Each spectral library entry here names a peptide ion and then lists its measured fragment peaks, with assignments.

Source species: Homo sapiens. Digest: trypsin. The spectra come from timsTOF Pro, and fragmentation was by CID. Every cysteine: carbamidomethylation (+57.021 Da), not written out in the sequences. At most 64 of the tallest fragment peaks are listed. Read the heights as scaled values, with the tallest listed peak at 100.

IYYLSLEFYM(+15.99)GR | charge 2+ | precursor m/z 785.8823
440.215/100 b(3)
1018.469/100 y(8)
1570.774/76
818.341/69 y(6)
954.462/48 y(8)-CH4SO
1020.474/48
751.363/48
689.306/43 y(5)
1131.550/43 y(9)
931.439/37 y(7)
640.327/36 b(5)
1573.852/32
1294.618/31 y(10)
613.333/27
754.390/24
647.806/23 y(10)²⁺
553.300/23 b(4)
364.182/20 int. YLS
542.234/17 y(4)
277.149/17
1065.058/15
525.305/14 a(4)
746.875/13
387.714/13
488.252/13
892.802/13
527.246/12 int. YYLS
584.318/12
658.427/12
466.213/12 y(7)²⁺
926.974/12
680.296/12
555.303/12
865.456/12
826.109/12
422.329/11
1203.578/11
395.192/11
728.373/11
825.389/11
1274.282/11
459.255/11
662.922/11
718.354/11
617.861/11
622.324/11 b(5)-H2O
413.229/10
651.032/10
563.267/10
379.170/10 y(3)
477.268/10 int. YLSL
1174.661/10
327.134/10 int. YY
777.392/10
573.812/10
277.157/10 b(2)
508.310/10
905.415/10
1031.033/10
692.321/10
461.272/10
932.479/10
585.285/9
861.953/9
P(correct): 99%

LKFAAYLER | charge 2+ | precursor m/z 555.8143
869.447/100 y(7)
722.378/48 y(6)
1110.623/36 p
651.340/21 y(5)
997.539/19
580.304/13 y(4)
389.251/12 b(3)
304.162/3 y(2)
435.227/3 y(7)²⁺
547.300/3 p-NH3²⁺
632.382/2
457.225/2
785.347/2
529.262/2
531.328/2 b(5)
418.241/2 int. KFAA
609.309/2
461.293/2
276.169/2 int. KF
583.300/2
490.762/2 y(8)-NH3²⁺
444.259/2
243.196/2
676.288/2
964.477/2
436.599/1
734.353/1
581.317/1
783.376/1
464.752/1
361.189/1
454.675/1
985.513/1
504.202/1
372.142/1
462.285/1
743.397/1
998.609/1
503.769/1
897.472/1
437.291/1
452.246/1
884.454/1
487.304/1
524.750/1
635.827/1
838.152/1
582.180/1
371.278/1
504.779/1
807.909/1
997.544/1 y(8)
566.325/1
834.414/1
P(correct): 99%

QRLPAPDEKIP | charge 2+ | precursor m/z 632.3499
1263.698/100 p
1148.633/96 b(10)
1035.549/39 b(9)
907.458/24 b(8)
1130.620/23 b(10)-H2O
778.414/20 b(7)
1246.670/13
1265.634/13
566.338/11 b(5)
623.341/6 p-H2O²⁺
470.222/5 int. PDEK
495.300/4 b(4)
566.303/4 b(10)-NH3²⁺
557.803/3
560.820/3
371.228/3 int. EKI
509.274/3 b(9)-H2O²⁺
504.223/2
342.126/2 int. PDE
889.440/2 b(8)-H2O
666.296/2
229.152/2 y(2)
441.232/2
454.750/2
478.272/2 b(4)-NH3
452.214/2
561.390/2
663.398/2 b(6)
551.818/2
592.289/2
879.453/2
561.330/2
486.288/2 y(4)
276.164/1
435.771/1
682.043/1
808.453/1
638.307/1 int. PAPDEK
605.787/1
867.409/1
389.713/1 b(7)²⁺
509.293/1
527.759/1
624.310/1
983.478/1
589.797/1
1018.528/1 b(9)-NH3
924.456/1
241.133/1
626.296/1
432.734/1
520.437/1
552.805/1
570.711/1
614.698/1
924.480/1
438.225/1
530.398/1
398.245/1 b(3)
1037.599/1
419.230/1
1150.652/1
601.297/1
615.332/1
P(correct): 99%